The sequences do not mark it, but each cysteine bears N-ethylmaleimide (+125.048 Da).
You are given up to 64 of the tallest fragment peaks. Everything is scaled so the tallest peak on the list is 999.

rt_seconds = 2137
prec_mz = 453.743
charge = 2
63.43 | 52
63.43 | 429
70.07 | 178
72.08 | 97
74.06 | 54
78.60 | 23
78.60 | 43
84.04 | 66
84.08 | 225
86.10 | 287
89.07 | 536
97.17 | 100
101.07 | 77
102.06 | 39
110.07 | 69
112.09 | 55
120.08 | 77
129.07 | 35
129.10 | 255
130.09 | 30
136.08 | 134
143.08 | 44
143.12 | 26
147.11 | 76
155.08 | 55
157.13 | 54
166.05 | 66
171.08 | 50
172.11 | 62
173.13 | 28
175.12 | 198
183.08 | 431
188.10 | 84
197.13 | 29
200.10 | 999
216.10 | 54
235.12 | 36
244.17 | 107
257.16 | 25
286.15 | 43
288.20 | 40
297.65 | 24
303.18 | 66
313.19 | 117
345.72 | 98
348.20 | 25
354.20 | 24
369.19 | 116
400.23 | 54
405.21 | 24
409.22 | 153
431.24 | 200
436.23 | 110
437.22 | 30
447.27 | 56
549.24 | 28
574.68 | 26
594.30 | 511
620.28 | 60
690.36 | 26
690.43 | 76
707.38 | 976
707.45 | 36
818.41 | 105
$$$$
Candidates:
1. AQLYQQR, 98%
Mods: none
Chemical formula: C39H63N13O12
Calculated mass: 905.4719 Da
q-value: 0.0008
Protein: Golgi complex-localized glycoprotein 1, isoform B (Glg1, M9PIG4)
Protein positions: 730-736
Species: Drosophila melanogaster
Residues the ladder does not order: A1-Q2
Fragment matches:
imm. Q-NH3: 84.04
imm. L/I: 86.10
imm. Q: 101.07
imm. R-NH3: 112.09
imm. Y: 136.08
a2: 172.11
y1: 175.12
b2-NH3: 183.08
b2: 200.10
y2-NH3: 286.15
y4²⁺: 297.65
y2: 303.18
b3: 313.19
y5²⁺: 354.20
int. QLY: 405.21
y3: 431.24
y4: 594.30
y5-NH3: 690.36
y5: 707.38
y6-NH3: 818.41

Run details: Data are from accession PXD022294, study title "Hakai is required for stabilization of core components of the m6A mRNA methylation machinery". The sample was prepared from Drosophila melanogaster. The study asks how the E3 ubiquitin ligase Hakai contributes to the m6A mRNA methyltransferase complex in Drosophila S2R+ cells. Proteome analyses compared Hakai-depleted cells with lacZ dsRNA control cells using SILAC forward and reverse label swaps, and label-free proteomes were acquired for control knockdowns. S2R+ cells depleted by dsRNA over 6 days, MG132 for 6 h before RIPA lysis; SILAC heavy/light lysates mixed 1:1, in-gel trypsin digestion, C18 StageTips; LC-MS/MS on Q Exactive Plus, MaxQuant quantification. Recorded for this sample: strain: S2R+; material: cells; genotype: control knockdown (lacZ dsRNA). The proteins were cleaved with trypsin. Fragmentation: HCD; instrument: Q Exactive Plus.